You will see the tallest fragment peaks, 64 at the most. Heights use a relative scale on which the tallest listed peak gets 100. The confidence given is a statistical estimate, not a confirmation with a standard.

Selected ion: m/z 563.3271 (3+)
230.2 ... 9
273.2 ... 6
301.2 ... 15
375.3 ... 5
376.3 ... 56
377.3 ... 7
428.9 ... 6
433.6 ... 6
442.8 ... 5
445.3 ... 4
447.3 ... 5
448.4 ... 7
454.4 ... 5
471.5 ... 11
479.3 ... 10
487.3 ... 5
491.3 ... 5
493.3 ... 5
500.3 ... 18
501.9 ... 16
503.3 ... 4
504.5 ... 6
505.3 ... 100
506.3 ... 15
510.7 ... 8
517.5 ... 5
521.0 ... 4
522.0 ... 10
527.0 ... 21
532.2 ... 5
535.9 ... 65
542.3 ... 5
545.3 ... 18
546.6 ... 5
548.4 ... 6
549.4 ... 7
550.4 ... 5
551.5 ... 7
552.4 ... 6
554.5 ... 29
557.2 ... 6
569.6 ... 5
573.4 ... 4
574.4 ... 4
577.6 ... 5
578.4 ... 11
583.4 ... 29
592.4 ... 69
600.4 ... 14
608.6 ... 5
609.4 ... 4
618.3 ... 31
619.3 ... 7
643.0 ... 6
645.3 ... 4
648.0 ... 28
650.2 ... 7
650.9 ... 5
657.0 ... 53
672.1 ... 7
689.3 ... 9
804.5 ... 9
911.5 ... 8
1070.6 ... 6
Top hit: IK(+229.16)YSYDALEK(+229.16), 0.98
Elemental formula: C73[13C]8H128N14[15N]2O22 | Error: -0.2 ppm | Explained intensity: 65% | Bonds covered: 6 of 9 | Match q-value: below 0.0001 | Protein: Endoplasmic reticulum transmembrane helix translocase (ATP13A1, Q9HD20) | Protein positions: 177-186 | Taxon: Homo sapiens
Peaks accounted for: 376.3 -> y1 | 505.3 -> y2 | 618.3 -> y3 | 689.3 -> y4 | 804.5 -> y5 | 471.5 -> b2 | 442.8 -> b5^2 | 500.3 -> b6^2 | 1070.6 -> b7 | 535.9 -> b7^2 | 592.4 -> b8^2 | 657.0 -> b9^2 | 487.3 -> y2-H2O | 454.4 -> b2-NH3 | 527.0 -> b7-H2O^2 | 583.4 -> b8-H2O^2 | 648.0 -> b9-H2O^2 | 600.4 -> y3-H2O or y8-H2O^2 | 377.3 -> y1+i | 506.3 -> y2+i | 619.3 -> y3+i

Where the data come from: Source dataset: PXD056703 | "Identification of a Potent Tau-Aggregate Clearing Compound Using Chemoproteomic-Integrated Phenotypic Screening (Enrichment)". This one is from Homo sapiens. Sample details: strain: SH-SY5Y; material: cell lysate; extract: streptavidin enrichment of probe-labelled proteins. Digestion enzyme: trypsin. Instrument used: Orbitrap Fusion Lumos. Fragmentation used: CID. MS2 resolution: low (0.5 m/z tolerance).